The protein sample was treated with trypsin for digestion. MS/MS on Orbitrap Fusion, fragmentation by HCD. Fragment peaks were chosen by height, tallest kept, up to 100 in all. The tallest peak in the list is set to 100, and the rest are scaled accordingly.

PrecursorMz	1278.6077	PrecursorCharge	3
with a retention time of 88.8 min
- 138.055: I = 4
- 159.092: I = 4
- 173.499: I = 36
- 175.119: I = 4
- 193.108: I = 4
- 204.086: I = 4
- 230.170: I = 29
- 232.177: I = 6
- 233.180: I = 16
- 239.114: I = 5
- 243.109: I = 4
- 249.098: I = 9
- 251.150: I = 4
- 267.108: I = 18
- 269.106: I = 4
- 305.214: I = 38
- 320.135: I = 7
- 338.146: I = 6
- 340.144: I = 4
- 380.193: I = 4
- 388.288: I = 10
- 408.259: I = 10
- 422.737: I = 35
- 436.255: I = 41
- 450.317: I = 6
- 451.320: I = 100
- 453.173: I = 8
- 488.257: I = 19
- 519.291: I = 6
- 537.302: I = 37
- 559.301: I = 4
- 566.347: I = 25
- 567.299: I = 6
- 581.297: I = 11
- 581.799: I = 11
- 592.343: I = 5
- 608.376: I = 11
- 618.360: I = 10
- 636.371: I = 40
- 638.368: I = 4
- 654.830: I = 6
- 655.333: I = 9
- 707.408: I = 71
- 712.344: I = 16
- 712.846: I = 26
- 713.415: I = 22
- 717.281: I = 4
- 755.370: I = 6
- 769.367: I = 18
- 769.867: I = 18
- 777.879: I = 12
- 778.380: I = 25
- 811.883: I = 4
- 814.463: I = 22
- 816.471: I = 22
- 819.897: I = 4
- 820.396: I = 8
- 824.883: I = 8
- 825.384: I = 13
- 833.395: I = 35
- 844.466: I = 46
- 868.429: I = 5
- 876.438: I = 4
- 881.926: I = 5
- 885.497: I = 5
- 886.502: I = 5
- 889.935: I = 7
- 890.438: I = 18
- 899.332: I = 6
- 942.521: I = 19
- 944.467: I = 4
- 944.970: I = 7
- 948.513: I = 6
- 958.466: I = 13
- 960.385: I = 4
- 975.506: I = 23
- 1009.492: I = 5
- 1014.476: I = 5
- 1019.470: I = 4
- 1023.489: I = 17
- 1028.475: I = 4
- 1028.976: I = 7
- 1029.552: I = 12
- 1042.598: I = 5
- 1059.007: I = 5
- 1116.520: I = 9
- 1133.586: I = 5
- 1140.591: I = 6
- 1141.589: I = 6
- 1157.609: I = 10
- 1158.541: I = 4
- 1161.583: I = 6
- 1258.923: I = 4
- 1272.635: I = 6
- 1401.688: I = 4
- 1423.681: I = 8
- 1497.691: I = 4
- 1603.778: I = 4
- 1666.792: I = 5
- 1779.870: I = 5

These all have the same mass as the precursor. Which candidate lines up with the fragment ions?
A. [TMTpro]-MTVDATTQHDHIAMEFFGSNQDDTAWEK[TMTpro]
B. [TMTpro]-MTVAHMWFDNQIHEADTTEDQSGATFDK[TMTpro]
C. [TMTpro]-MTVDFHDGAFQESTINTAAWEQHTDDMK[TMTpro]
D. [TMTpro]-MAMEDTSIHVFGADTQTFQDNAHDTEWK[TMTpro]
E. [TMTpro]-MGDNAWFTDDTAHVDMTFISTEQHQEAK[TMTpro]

Candidate B, [TMTpro]-MTVAHMWFDNQIHEADTTEDQSGATFDK[TMTpro]. A count of matched b and y ions gives 6 for A, 29 for B, 4 for C, 2 for D and 2 for E.

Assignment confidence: 99%
Fragment annotation: 159.092 [W immonium]; 239.114 [int(HE-CO)]; 243.109 [int(NQ)]; 249.098 [int(HE-H2O)]; 251.150 [int(IH)]; 267.108 [int(HE)]; 269.106 [int(HM)]; 305.214 [tag ion]; 320.135 [int(HEA-H2O)]; 338.146 [int(HEA)]; 340.144 [int(AHM)]; 380.193 [int(IHE)]; 408.259 [a1]; 422.737 [b5^2]; 436.255 [b1]; 451.320 [y1]; 453.173 [int(HEAD)]; 488.257 [b6^2]; 519.291 [b2-H2O]; 537.302 [b2]; 566.347 [y2]; 581.297 [b7^2]; 581.799 [b7^2 isotope]; 608.376 [a3]; 618.360 [b3-H2O]; 636.371 [b3]; 654.830 [b8^2]; 655.333 [b8^2 isotope]; 707.408 [b4]; 712.344 [b9^2]; 712.846 [b9^2 isotope]; 713.415 [y3]; 769.367 [b10^2]; 769.867 [b10^2 isotope]; 814.463 [y4]; 816.471 [a5]; 824.883 [b11-NH3^2]; 825.384 [b11-NH3^2 isotope]; 833.395 [b11^2]; 844.466 [b5]; 885.497 [y5]; 886.502 [y5 isotope]; 889.935 [b12^2]; 942.521 [y6]; 958.466 [b13^2]; 975.506 [b6]; 1014.476 [b14-NH3^2]; 1019.470 [y16-H2O^2]; 1028.475 [y16^2]; 1028.976 [y16^2 isotope]; 1029.552 [y7]; 1133.586 [a7]; 1140.591 [y8-NH3]; 1141.589 [y8-NH3 isotope]; 1157.609 [y8]; 1161.583 [b7]; 1272.635 [y9]; 1401.688 [y10]; 1423.681 [b9]; 1603.778 [y12]